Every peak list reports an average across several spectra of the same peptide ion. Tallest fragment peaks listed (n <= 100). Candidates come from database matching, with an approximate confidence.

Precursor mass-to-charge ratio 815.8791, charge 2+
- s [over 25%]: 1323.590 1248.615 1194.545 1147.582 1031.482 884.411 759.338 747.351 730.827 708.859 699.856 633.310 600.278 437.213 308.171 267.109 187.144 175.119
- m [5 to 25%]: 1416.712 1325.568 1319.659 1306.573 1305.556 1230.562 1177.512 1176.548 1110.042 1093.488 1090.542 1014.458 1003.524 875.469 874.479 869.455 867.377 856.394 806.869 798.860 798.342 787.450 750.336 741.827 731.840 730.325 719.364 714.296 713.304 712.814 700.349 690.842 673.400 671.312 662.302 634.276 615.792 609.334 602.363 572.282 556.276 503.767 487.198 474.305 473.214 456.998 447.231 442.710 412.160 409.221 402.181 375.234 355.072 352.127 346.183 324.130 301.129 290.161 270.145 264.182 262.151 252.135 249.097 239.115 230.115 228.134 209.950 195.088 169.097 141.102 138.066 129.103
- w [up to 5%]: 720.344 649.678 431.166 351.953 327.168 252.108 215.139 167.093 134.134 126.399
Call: IGHEYFHNWTGNR
Confidence: secure
Other candidates: nothing close
Mods: none; Intensity explained: 60%; Cleavages seen: 11 of 12; Residues the ladder does not order: G11-N12
Labelled peaks: y1 +R at 175.119, y3 +GN at 346.183, y4 +T at 447.231, y5 +W at 633.310, y8 +FHN at 1031.482, y9 +Y at 1194.545, y10 +E at 1323.590, y10(2+) at 662.302, y11(2+) +H at 730.827, y12(2+) +G at 759.338, b3 +IGH at 308.171, b4 +E at 437.213, b5 +Y at 600.278, b6 +F at 747.351, b7 +H at 884.411, b7(2+) at 442.710, y6-17 at 730.325, y7-17 at 867.377, y8-17 at 1014.458, y9-18 at 1176.548, y9-17 at 1177.512, y10-17 at 1306.573, y12-18(2+) at 750.336, b3-18 at 290.161, b11-17 at 1325.568, a4 at 409.221, a5 at 572.282, precursor-18(2+) at 806.869, internal-GH-28 at 167.093, internal-GH at 195.088, internal-HE-28 at 239.115, internal-HE-18 at 249.097, internal-HN at 252.108, internal-HE at 267.109, internal-NW at 301.129, internal-GHE at 324.130, internal-NWT at 402.181, internal-GHEY at 487.198

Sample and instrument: The sample was taken from Escherichia coli. Acquired with HCD fragmentation.